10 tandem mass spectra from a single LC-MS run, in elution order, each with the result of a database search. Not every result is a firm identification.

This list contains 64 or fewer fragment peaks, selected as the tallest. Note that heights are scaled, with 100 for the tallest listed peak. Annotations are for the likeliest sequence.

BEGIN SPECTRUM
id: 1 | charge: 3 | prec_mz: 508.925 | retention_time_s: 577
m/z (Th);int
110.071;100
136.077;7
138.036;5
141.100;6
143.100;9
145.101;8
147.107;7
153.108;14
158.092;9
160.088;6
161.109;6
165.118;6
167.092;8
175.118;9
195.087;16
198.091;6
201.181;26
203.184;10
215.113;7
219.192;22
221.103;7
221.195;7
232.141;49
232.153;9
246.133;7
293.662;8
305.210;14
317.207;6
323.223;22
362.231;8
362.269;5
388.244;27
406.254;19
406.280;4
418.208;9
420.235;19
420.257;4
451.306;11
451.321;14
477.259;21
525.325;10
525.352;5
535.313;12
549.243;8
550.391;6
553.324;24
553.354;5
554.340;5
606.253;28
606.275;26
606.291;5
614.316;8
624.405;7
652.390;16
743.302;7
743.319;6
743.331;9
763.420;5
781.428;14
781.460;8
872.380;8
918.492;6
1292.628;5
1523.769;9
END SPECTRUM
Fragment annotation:
- y1 +R, 175.12
- y2 +G, 232.14
- y4 +AD, 418.21
- y5 +M, 549.24
- y6 +G, 606.28
- y7 +H, 743.33
- y8 +E, 872.38
- b1 +(+304.21)-T, 406.25
- b2 +F, 553.32
- b3 +V, 652.39
- b4 +E, 781.43
- b5 +H, 918.49
- b9, 1292.63
- y1-NH3, 158.09
- y2-NH3, 215.11
- b2-H2O, 535.31
- b4-H2O, 763.42
- a2, 525.33
- a3, 624.41
- internal-HG-CO, 167.09
- internal-HG, 195.09
- imm(H), 110.07
- cleaved tag, 305.21
Plausible peptides:
#1 (+304.21)-TFVEHGMADGR as its M+1 isotope (0.99)
Modifications: an iTRAQ 8-plex tag on the N-terminus
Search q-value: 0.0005
Residues whose order the peaks leave open: A8-D9

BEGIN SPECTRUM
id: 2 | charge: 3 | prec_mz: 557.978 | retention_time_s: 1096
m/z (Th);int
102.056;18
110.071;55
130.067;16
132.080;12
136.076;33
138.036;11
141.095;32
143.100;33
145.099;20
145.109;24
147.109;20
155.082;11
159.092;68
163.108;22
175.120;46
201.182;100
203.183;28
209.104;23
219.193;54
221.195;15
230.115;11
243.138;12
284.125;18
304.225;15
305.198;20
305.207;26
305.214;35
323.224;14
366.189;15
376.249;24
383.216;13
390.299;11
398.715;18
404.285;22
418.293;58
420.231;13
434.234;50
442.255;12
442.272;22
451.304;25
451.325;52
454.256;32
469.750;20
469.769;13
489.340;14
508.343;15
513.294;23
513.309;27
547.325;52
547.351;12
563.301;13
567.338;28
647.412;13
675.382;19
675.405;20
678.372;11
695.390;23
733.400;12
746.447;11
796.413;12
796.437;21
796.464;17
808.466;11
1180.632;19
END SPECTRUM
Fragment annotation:
- y1 +R, 175.12
- y3 +HA, 383.22
- y4 +A, 454.26
- y5 +L, 567.34
- y6 +Q, 695.39
- y7 +T, 796.44
- b1 +(+304.21)-L, 418.29
- b3 +EQ, 675.41
- b4 +A, 746.45
- y3-NH3, 366.19
- y6-NH3, 678.37
- a1, 390.30
- a3, 647.41
- imm(E), 102.06
- imm(H), 110.07
- cleaved tag, 305.21
Plausible peptides:
#1 (+304.21)-LEQAETQLAHAR as its M+1 isotope (0.99)
Modifications: an iTRAQ 8-plex tag on the N-terminus
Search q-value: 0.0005
Residues whose order the peaks leave open: E2-Q3, H10-A11

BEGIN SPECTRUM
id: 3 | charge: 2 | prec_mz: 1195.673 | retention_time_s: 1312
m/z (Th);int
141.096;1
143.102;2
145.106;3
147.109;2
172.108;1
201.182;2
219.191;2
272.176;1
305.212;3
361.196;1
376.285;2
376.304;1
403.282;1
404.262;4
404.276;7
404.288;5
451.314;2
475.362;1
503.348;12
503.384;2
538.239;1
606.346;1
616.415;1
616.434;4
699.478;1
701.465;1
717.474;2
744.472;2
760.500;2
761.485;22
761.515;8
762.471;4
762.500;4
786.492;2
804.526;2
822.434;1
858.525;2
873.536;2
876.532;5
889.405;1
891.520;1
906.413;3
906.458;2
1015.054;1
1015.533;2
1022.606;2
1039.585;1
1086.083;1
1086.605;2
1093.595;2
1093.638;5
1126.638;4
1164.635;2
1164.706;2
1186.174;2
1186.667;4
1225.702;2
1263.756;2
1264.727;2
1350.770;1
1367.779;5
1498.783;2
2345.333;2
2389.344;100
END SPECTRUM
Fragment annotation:
- y2 +PR, 272.18
- y4 +GK(+304.21), 761.49
- y5 +N(+0.98), 876.53
- y6 +Y, 1039.59
- y7 +S, 1126.64
- y8 +V, 1225.70
- y10 +AA, 1367.78
- y11 +M, 1498.78
- b1 +(+304.21)-V, 404.28
- b2 +V, 503.35
- b3 +L, 616.43
- b4 +T, 717.47
- b5 +S, 804.53
- b7 +SM, 1022.61
- b8 +A, 1093.64
- b10 +AV, 1263.76
- b11 +S, 1350.77
- y4-NH3, 744.47
- b4-H2O, 699.48
- b5-H2O, 786.49
- b6-H2O, 873.54
- a1, 376.29
- a2, 475.36
- precursor-H2O(2+), 1186.17
- precursor-NH3(2+), 1186.67
Plausible peptides:
#1 (+304.21)-VVLTSSMAAVSYN(+0.98)GK(+304.21)PR as its M+1 isotope (0.90)
Modifications: an iTRAQ 8-plex tag on the N-terminus, deamidation on N13 and an iTRAQ 8-plex tag on K15
Residues whose order the peaks leave open: G14-K15, P16-R17

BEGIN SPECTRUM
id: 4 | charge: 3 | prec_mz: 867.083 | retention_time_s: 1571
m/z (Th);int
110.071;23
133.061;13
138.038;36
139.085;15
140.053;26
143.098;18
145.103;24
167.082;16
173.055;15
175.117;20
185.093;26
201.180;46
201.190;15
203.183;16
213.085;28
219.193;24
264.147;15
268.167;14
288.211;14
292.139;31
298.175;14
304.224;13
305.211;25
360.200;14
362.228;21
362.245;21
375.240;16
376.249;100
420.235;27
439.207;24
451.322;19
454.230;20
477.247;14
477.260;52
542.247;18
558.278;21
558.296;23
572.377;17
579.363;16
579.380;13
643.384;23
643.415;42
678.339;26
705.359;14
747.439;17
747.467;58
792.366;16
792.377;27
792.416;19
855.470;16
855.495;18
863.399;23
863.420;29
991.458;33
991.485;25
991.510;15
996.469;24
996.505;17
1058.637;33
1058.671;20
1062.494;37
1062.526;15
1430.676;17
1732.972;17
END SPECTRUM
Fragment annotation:
- y1 +N, 133.06
- y6, 558.30
- y7 +F, 705.36
- y10 +PGH, 996.51
- b1 +(+304.21)-G, 362.23
- b2 +N(+0.98), 477.26
- b4 +SN, 678.34
- b5 +N, 792.38
- b6 +A, 863.42
- b7 +Q, 991.49
- b8 +A, 1062.53
- y2-NH3, 173.06
- internal-PSIED, 542.25
- imm(H), 110.07
- cleaved tag, 305.21
Plausible peptides:
#1 (+304.21)-GN(+0.98)SNNAQAPSIEDPGHFPTLGGN (0.95)
Modifications: an iTRAQ 8-plex tag on the N-terminus and deamidation on N2
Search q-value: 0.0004
Residues whose order the peaks leave open: S3-N4, P9-D13, P14-H16, P18-G22

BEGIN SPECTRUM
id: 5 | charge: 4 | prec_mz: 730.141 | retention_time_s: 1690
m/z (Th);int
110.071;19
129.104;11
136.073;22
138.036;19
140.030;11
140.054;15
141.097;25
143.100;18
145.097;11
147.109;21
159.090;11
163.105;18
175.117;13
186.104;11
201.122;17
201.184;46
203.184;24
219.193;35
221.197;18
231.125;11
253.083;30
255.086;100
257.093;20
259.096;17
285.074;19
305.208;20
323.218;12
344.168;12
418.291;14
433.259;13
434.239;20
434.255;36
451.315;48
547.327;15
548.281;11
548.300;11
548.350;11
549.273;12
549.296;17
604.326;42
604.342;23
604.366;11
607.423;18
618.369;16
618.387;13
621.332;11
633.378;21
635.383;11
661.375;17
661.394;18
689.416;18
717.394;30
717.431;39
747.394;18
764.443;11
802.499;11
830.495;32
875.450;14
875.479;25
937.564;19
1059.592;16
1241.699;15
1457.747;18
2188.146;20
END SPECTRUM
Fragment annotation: no ion series assigned
Plausible peptides: no peptide assigned

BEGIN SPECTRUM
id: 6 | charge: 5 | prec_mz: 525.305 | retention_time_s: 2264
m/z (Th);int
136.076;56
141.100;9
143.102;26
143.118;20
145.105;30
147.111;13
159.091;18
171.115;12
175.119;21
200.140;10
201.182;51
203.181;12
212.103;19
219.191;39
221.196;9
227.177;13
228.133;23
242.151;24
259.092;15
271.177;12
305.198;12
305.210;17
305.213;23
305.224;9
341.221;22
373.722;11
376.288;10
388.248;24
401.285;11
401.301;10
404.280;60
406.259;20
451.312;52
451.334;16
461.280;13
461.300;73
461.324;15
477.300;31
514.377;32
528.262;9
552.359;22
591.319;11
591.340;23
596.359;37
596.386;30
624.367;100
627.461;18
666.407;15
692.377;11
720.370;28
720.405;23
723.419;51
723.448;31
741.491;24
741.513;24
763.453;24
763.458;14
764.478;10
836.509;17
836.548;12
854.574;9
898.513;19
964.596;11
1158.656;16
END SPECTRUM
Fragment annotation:
- y1 +K(+304.21), 451.31
- y2 +T, 552.36
- y3 +N, 666.41
- y4 +P, 763.46
- b1 +(+304.21)-V, 404.28
- b2 +G, 461.30
- b3 +Y, 624.37
- b4 +V, 723.45
- b5 +I, 836.51
- b6 +Q, 964.60
- y4-NH3(2+), 373.72
- a1, 376.29
- a3, 596.36
- internal-GVA, 228.13
- internal-AGI, 242.15
- imm(Y), 136.08
- cleaved tag, 305.21
Plausible peptides:
#1 (+304.21)-VGYVIQGNN(+0.98)GVAGIVLPNTK(+304.21) (0.70)
#2 (+304.21)-VGYVIQGN(+0.98)NGVAGIVLPNTK(+304.21) (0.15)

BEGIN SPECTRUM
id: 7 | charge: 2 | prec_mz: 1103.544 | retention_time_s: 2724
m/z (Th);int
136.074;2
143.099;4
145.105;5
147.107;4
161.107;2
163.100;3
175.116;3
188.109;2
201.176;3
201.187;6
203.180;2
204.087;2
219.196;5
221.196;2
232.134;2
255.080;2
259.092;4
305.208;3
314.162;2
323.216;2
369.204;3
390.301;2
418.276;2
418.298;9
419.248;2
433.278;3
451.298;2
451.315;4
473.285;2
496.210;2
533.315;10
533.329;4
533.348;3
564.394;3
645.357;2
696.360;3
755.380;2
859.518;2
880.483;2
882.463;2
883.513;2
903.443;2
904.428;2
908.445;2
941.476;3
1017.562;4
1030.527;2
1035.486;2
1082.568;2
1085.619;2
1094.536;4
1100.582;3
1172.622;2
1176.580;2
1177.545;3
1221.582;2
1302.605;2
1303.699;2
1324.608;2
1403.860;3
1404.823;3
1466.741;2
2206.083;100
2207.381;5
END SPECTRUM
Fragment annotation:
- y1 +R, 175.12
- y5, 473.29
- y9, 904.43
- y10 +M, 1035.49
- y12 +AA, 1177.55
- y13 +F, 1324.61
- b1 +(+304.21)-I, 418.30
- b2 +D, 533.33
- b5 +YGE, 882.46
- b7-H2O, 1082.57
- a1, 390.30
- precursor-H2O(2+), 1094.54
- imm(Y), 136.07
Plausible peptides:
#1 (+304.21)-IDYGEFAAMMQGN(+0.98)AGIGR (0.30)
#2 (+304.21)-IDYGEFAAMMQGNAGIGR as its M+1 isotope (0.30)
#3 (+304.21)-IDYGEFAAMMQ(+0.98)GNAGIGR (0.20)
The extra dalton could be deamidation or an isotope peak.

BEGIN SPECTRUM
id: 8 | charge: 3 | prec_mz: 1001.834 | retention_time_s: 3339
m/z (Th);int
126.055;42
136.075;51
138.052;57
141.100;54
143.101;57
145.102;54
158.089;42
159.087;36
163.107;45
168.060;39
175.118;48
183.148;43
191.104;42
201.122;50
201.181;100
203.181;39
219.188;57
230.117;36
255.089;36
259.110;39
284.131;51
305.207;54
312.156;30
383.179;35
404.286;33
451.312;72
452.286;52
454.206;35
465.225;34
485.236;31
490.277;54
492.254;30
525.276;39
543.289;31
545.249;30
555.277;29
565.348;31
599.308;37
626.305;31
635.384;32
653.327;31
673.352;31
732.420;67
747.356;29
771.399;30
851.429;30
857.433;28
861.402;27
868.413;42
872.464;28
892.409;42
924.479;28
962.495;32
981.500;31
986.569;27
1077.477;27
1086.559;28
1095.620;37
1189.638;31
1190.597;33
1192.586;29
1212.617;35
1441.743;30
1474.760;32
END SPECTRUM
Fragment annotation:
- y1 +R, 175.12
- y4 +IAM, 490.28
- y6 +LE, 732.42
- y10, 1190.60
- y13 +GQV, 1474.76
- b1 +(+304.21)-F, 452.29
- b4 +FEE, 857.43
- b18(2+), 1192.59
Plausible peptides:
#1 (+304.21)-FFEELDRDGDGQVTLEDLEIAMR as its M+1 isotope (0.80)

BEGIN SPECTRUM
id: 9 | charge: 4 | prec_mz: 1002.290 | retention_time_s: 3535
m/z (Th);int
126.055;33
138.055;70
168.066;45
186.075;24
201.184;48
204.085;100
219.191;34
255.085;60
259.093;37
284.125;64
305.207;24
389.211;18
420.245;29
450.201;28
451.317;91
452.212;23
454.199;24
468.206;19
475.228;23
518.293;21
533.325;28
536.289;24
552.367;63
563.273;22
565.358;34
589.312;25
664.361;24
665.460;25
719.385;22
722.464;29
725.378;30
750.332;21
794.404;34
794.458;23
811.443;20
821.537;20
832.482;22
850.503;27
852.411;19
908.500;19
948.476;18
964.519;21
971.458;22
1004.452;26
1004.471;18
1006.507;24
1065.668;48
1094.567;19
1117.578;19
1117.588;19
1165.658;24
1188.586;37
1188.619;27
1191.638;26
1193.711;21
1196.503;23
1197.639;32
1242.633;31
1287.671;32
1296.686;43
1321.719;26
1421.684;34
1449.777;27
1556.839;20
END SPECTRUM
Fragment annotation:
- y1 +K(+304.21), 451.32
- y2 +T, 552.37
- y4 +AV, 722.46
- y5 +V, 821.54
- y9, 1165.66
- b1 +(+304.21)-N(+0.98), 420.25
- b2 +L, 533.33
- b5 +AFV, 850.50
- b11, 1449.78
- b5-H2O, 832.48
Plausible peptides:
#1 (+304.21)-N(+0.98)LAFVGN(+0.98)GLQELGYTIVSTGGTASALESAGVAVTK(+304.21) (0.85)
Modifications: an iTRAQ 8-plex tag on the N-terminus, deamidation on N1, deamidation on N7 and an iTRAQ 8-plex tag on K35
Residues whose order the peaks leave open: A3-V5, G6-E11, L12-L26, E27-G30, A32-V33

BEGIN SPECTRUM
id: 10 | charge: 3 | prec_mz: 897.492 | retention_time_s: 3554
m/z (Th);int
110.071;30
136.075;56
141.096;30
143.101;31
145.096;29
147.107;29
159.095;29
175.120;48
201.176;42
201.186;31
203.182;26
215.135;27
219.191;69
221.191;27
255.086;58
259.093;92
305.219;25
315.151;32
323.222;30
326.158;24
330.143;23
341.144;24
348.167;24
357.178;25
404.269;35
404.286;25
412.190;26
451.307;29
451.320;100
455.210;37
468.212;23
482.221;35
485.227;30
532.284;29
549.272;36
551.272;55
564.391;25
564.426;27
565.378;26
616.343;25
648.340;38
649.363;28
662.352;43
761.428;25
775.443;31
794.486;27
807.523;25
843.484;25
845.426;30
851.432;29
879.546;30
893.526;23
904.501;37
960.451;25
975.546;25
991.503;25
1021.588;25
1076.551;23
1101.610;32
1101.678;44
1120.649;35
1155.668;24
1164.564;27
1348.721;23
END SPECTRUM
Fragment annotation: no ion series assigned
Plausible peptides: not identified

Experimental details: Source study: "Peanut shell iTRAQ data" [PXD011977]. The analysed material came from Arachis hypogaea. Conditions of this sample: run type: fraction series; material: shell; extract: high-pH reversed-phase peptide fraction; itraq channels: mixed treatment conditions. Digestion was done with trypsin. Tandem mass spectra were obtained on TripleTOF 5600.